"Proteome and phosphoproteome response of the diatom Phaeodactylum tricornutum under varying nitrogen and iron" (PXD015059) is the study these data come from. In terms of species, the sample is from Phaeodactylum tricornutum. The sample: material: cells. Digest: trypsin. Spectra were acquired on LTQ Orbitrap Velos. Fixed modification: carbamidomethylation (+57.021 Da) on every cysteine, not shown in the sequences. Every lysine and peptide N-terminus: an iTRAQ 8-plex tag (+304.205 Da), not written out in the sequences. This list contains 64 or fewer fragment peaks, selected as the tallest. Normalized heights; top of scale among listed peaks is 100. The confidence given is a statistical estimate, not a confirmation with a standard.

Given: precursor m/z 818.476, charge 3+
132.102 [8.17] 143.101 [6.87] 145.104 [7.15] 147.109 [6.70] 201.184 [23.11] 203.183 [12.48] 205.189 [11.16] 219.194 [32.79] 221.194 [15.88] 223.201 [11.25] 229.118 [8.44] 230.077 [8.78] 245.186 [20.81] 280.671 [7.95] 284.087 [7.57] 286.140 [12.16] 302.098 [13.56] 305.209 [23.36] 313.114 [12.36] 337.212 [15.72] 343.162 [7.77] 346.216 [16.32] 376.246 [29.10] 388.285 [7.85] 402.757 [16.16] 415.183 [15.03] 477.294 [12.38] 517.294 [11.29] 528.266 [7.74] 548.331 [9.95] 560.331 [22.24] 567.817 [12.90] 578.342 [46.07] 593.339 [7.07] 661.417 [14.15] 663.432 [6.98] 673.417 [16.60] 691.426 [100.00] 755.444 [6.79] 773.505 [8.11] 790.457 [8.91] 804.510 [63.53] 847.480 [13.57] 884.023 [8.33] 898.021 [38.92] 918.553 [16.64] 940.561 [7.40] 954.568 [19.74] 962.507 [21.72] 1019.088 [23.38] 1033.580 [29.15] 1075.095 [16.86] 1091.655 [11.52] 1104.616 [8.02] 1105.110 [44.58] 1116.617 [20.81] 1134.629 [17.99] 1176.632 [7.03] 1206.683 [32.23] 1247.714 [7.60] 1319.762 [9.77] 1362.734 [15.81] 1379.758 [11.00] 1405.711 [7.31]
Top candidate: ATTLINDTIN(deam)KLEGDLL
Probability: 99%
Could also be: none close
Modifications: deamidation on N10
Chemical formula: C94[13C]14H185N25[15N]2O36
Calculated mass: 2452.3886 Da
Bonds covered: 15 of 16
Protein match: ATP synthase subunit b, chloroplastic (atpF, A0T0E9)
Position in protein: 163-179
Taxon: Phaeodactylum tricornutum
Measured neutral mass: 2452.406 Da
Peak annotations: y1+ 132.102, internal IN(deam) 229.118, internal ND 230.077, y2+ 245.186, internal EGD-H2O 284.087, internal GDL 286.140, internal EGD 302.098, cleaved tag 305.209, internal IND 343.162, b1+ 376.246, internal LEGD 415.183, b2+ 477.294, y5-H2O+ 528.266, internal N(deam)K 548.331, b3-H2O+ 560.331, b3+ 578.342, internal IN(deam)K 661.417, a4+ 663.432, b4-H2O+ 673.417, b4+ 691.426, internal N(deam)KLE 790.457, b5+ 804.510, b11++ 898.021, b6+ 918.553, b12++ 954.568, b13++ 1019.088, b7+ 1033.580, y7+ 1091.655, b15++ 1105.110, b8-H2O+ 1116.617, b8+ 1134.629, y8+ 1206.683, b9+ 1247.714, y9+ 1319.762, b10+ 1362.734